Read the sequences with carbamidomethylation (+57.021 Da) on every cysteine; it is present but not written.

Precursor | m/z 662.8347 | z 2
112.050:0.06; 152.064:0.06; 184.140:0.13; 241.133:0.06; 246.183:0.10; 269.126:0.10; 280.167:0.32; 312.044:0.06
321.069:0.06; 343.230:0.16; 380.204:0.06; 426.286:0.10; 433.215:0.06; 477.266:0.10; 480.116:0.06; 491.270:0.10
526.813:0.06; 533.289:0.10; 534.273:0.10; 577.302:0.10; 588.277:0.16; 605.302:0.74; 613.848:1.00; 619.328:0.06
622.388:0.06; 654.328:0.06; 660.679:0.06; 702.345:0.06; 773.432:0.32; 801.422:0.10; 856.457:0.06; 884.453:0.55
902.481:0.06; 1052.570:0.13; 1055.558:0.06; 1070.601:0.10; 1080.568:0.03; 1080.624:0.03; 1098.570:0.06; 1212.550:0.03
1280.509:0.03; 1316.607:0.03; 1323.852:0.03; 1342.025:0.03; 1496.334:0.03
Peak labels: y2 +VK at 246.183, y3 +P at 343.230, b3 +REF at 433.215, b4 +T at 534.273, b5 +A at 605.302, b6 +P at 702.345, b7 +V at 801.422, y6-H3PO4 at 622.388, y10-H3PO4 at 1070.601, b2-NH3 at 269.126, b5-NH3 at 588.277, b8-H3PO4 at 884.453, b9-H3PO4++ at 491.270, b10-H3PO4 at 1080.568, a7 at 773.432, p-H3PO4++ at 613.848, p-NH3++ at 654.328
Possible sequences:
1. REFTAPVT(ph)PVK: 0.99
Explained intensity: 65%

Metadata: The sample originates from Arabidopsis thaliana. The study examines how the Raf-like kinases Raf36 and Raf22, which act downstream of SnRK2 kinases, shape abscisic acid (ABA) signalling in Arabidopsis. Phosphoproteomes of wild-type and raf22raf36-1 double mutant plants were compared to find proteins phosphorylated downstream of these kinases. Digestion: trypsin. The instrument was TripleTOF 5600.